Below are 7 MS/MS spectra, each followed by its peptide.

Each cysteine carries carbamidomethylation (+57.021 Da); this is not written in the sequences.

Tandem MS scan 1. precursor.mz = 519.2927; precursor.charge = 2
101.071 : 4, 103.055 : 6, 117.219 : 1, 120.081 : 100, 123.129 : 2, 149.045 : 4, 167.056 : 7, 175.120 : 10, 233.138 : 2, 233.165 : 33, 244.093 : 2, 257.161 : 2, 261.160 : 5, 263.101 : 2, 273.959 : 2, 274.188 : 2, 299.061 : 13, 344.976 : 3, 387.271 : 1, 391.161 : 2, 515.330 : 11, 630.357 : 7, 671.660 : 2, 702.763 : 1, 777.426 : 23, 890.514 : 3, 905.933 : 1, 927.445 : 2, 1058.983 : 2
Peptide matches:
#1 FLFDQIVR | very strong, 99%
Protein: ADP-L-glycero-D-manno-heptose-6-epimerase (hldD, Q0KDH0)
Observed mass: 1036.571 Da
Fragment ions: imm. Q at 101.07 | imm. F at 120.08 | y_1 at 175.12 | a_2 at 233.17 | internal DQ at 244.09 | y_2-NH3 at 257.16 | b_2 at 261.16 | internal FD at 263.10 | y_2 at 274.19 | y_3 at 387.27 | internal FDQ at 391.16 | y_4 at 515.33 | y_5 at 630.36 | y_6 at 777.43 | y_7 at 890.51

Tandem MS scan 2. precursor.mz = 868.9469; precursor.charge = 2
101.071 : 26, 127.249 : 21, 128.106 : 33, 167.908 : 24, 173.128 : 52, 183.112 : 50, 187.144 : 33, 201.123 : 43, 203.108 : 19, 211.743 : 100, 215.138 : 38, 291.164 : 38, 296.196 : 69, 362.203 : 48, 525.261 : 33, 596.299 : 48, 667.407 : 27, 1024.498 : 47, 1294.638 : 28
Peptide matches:
#1 VTLENGVEIWAYASGK | strong, 90%
Protein: Translation initiation factor IF-1 1 (infA1, Q0K8Z9)
Observed mass: 1735.879 Da
Fragment ions: a_2 at 173.13 | b_2-H2O at 183.11 | internal TL-CO at 187.14 | b_2 at 201.12 | internal TL at 215.14 | y_3 at 291.16 | b_3-H2O at 296.20 | y_4 at 362.20 | y_5 at 525.26 | y_6 at 596.30 | y_9 at 1024.50 | y_12 at 1294.64

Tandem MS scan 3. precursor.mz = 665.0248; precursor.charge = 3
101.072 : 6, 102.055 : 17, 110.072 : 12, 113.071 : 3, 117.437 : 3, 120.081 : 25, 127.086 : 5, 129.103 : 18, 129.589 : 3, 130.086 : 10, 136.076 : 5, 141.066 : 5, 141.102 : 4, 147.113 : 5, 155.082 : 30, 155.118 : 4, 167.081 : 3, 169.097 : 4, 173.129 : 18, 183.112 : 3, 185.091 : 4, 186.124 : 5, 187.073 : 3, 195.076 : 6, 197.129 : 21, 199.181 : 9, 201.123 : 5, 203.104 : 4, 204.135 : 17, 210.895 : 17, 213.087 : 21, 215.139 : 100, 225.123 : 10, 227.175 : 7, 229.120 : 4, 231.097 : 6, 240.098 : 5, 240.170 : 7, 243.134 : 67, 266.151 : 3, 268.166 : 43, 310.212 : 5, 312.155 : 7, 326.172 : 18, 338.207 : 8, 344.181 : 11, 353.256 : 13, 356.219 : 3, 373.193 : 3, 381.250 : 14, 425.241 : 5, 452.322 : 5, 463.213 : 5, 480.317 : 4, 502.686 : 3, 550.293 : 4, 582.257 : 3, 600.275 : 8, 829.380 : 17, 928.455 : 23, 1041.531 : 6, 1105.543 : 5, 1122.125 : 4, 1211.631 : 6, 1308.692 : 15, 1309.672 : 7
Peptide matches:
#1 ELLETVPGLIVTQHSGDGK | very strong, 99%
Observed mass: 1992.053 Da
Fragment ions: imm. Q at 101.07 | a_1 at 102.06 | imm. H at 110.07 | internal PG-CO at 127.09 | y_1-H2O at 129.10 | y_1-NH3 at 130.09 | y_1 at 147.11 | internal PG at 155.08 | internal TV-CO at 173.13 | internal TV-H2O at 183.11 | y_2-H2O at 186.12 | internal VP at 197.13 | internal LL-CO at 199.18 | internal TV at 201.12 | internal ET-CO at 203.10 | y_2 at 204.14 | internal ET-H2O at 213.09 | a_2 at 215.14 | b_2-H2O at 225.12 | internal LL at 227.18 | internal ET at 231.10 | b_2 at 243.13 | internal PGL at 268.17 | internal LET-H2O at 326.17 | b_3-H2O at 338.21 | internal LET at 344.18 | b_3 at 356.22 | internal PGLI at 381.25 | y_5 at 463.21 | internal PGLIV at 480.32 | y_6-H2O at 582.26 | y_6 at 600.28 | y_8 at 829.38 | y_9 at 928.46 | y_10 at 1041.53 | y_12 at 1211.63 | y_13 at 1308.69

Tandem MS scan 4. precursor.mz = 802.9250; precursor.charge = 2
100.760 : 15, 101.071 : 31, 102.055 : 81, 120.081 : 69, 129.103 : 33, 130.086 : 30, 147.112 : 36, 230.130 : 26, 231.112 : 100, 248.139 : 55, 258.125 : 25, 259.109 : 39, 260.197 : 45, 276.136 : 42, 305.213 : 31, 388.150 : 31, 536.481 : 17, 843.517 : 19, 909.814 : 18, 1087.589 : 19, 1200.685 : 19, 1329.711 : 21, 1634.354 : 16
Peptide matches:
#1 QFEIDEVEELLLK | very strong, 99%
Protein: DNA topoisomerase (topB, Q0K5G1)
Observed mass: 1603.835 Da
Fragment ions: a_1 at 101.07 | imm. E at 102.06 | imm. F at 120.08 | y_1-H2O at 129.10 | y_1-NH3 at 130.09 | y_1 at 147.11 | a_2 at 248.14 | b_2-H2O at 258.13 | b_2-NH3 at 259.11 | y_2 at 260.20 | b_2 at 276.14 | b_3-NH3 at 388.15 | y_7 at 843.52 | y_9 at 1087.59 | y_10 at 1200.69 | y_11 at 1329.71

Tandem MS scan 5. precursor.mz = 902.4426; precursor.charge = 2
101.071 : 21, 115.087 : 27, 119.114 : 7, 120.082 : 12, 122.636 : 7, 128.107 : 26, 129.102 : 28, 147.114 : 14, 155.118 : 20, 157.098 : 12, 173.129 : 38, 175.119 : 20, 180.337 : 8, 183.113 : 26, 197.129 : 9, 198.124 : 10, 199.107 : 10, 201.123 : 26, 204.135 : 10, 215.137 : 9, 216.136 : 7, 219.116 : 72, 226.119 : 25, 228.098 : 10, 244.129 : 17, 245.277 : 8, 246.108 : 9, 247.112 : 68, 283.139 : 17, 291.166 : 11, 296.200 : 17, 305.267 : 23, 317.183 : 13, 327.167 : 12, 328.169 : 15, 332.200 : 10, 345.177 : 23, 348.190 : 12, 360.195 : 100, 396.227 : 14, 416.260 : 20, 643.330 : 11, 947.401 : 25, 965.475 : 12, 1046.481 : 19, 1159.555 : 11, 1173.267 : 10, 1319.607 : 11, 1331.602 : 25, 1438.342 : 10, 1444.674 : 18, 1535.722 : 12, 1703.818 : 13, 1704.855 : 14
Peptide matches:
#1 M[Oxidation]VLIGDIVGDDEDAVAR | very strong, 99%
Protein: DUF3683 domain-containing protein (glpCD, Q0KEI0)
Observed mass: 1802.871 Da
Fragment ions: y_1 at 175.12 | b_2-CH4SO at 183.11 | a_2 at 219.12 | b_2 at 247.11 | a_3 at 332.20 | b_3 at 360.20 | y_4 at 416.26 | y_9 at 947.40 | y_10 at 1046.48 | y_11 at 1159.56 | y_13 at 1331.60 | y_14 at 1444.67

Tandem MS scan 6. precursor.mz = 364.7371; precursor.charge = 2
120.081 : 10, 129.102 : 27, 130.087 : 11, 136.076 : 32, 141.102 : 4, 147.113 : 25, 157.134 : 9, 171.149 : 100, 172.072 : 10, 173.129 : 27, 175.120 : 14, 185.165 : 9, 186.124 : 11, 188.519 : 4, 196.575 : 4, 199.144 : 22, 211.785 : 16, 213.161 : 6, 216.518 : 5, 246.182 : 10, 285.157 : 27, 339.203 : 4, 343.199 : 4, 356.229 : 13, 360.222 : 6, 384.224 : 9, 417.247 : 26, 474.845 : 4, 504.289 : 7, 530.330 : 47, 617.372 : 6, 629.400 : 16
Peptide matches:
#1 VVIGNVK | very strong, 99%
Protein: DUF4115 domain-containing protein (H16_A2365, Q0K961)
Observed mass: 727.460 Da
Fragment ions: y_1-H2O at 129.10 | y_1-NH3 at 130.09 | y_1 at 147.11 | a_2 at 171.15 | internal GN at 172.07 | internal VI-CO at 185.17 | b_2 at 199.14 | internal VI at 213.16 | y_2 at 246.18 | internal IGN at 285.16 | y_3-NH3 at 343.20 | y_3 at 360.22 | internal VIGN at 384.22 | y_4 at 417.25 | y_5 at 530.33 | y_6 at 629.40

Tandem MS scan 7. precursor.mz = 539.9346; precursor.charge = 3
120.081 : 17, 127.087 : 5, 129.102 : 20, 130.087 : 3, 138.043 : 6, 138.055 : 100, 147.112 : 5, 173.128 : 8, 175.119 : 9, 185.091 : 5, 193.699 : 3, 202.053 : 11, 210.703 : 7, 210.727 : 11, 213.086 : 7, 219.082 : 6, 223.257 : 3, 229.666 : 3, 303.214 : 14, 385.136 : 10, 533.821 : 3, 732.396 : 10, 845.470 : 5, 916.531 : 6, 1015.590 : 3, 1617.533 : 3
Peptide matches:
#1 AM[Oxidation]PDGDVALSLNDKR | very strong, 99%
Protein: Beta sliding clamp (dnaN, Q0KFR7)
Observed mass: 1616.782 Da
Fragment ions: y_1 at 175.12 | b_2 at 219.08 | y_2 at 303.21 | y_6 at 732.40 | y_7 at 845.47 | y_8 at 916.53 | y_9 at 1015.59

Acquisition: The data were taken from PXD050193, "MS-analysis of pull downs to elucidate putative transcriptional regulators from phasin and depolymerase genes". The sample comes from Cupriavidus necator H16. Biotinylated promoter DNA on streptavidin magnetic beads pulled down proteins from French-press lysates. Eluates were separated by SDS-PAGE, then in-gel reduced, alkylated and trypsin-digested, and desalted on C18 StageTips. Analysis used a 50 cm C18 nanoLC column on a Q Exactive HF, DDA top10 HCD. The enzyme used for digestion was trypsin. The instrument was Q Exactive HF. Multiply charged fragments may be listed at their singly charged m/z, since the data were charge-deconvoluted.